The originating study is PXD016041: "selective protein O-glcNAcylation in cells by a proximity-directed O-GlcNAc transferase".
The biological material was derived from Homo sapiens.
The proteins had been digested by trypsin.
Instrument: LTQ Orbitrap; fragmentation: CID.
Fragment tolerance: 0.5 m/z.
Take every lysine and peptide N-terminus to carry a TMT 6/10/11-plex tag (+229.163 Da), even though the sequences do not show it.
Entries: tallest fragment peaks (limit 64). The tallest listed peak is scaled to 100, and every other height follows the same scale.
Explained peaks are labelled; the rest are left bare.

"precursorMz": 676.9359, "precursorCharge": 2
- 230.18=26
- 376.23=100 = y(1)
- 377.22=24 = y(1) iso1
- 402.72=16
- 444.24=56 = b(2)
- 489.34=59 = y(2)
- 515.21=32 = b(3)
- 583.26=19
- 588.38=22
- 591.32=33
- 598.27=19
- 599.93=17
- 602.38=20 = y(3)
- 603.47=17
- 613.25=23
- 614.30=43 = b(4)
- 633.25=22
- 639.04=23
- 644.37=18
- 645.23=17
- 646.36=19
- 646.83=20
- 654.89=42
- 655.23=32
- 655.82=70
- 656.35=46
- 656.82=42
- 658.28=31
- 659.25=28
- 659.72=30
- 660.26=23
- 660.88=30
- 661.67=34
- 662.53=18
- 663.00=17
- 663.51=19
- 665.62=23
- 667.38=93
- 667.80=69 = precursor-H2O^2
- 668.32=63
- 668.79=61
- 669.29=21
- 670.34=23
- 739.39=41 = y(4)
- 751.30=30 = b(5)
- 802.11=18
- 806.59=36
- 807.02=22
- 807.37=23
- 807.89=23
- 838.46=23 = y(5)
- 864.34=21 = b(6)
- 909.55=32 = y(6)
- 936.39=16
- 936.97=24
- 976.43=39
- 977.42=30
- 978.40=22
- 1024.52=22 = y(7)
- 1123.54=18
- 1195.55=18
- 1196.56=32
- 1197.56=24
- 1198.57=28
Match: VDAVHLLK
ID confidence: 99%
Also possible: none
Modifications: only the fixed ones; Error: -1.5 ppm; Explained intensity: 29%; Bonds covered: 7 of 7; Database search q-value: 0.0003; From protein: RNA-binding protein 12 (RBM12, Q9NTZ6); Protein positions: 329-336; Taxon: Homo sapiens